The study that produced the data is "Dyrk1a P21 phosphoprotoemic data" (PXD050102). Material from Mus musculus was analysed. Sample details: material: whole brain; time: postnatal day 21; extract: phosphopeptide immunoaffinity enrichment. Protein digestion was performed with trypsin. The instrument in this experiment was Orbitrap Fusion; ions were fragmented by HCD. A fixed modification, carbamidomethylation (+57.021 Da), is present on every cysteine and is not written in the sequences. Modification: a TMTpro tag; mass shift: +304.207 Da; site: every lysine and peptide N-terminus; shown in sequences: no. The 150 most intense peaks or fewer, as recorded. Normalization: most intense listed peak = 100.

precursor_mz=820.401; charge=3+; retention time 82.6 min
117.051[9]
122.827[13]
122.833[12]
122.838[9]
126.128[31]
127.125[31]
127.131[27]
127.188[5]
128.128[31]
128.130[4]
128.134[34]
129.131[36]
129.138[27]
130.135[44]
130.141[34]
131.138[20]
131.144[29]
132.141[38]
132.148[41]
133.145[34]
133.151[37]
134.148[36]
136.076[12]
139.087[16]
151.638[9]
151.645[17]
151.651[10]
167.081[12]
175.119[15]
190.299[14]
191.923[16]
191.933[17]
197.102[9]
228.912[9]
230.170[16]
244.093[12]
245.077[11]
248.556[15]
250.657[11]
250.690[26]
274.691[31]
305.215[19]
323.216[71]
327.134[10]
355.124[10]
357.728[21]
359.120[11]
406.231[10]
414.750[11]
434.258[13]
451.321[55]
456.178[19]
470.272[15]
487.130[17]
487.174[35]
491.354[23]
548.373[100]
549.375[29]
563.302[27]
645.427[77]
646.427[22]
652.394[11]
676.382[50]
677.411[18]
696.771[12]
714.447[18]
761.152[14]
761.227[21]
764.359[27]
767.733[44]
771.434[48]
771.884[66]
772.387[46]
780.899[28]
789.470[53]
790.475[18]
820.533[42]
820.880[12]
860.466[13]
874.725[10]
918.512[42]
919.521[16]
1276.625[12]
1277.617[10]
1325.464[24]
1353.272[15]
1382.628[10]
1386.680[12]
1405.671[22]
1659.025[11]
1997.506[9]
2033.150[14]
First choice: EELLENEDEQNS(ph)PPK (near certain)
Mods: phosphorylation on S12 | Elemental formula: C89[13C]14H166N21[15N]4O41P | Precursor neutral mass: 2458.181 Da
Assignments:
451.321	y1
548.373	y2
274.691	y2^2+
645.427	y3
323.216	y3^2+
434.258	b1
563.302	b2
676.382	b3
789.470	b4
918.512	b5
1276.625	b8
1405.671	b9
714.447	y4-H3PO4
357.728	y4-H3PO4^2+
414.750	y5-H3PO4^2+
244.093	EN internal
245.077	ED internal
359.120	NED internal
305.215	whole tag
126.128	reporter
127.125	reporter
127.131	reporter
128.128	reporter
128.130	reporter
128.134	reporter
129.131	reporter
129.138	reporter
130.135	reporter
130.141	reporter
131.138	reporter
131.144	reporter
132.141	reporter
132.148	reporter
133.145	reporter
133.151	reporter
134.148	reporter
549.375	y2 iso1
646.427	y3 iso1
790.475	b4 iso1
919.521	b5 iso1
1277.617	b8 iso1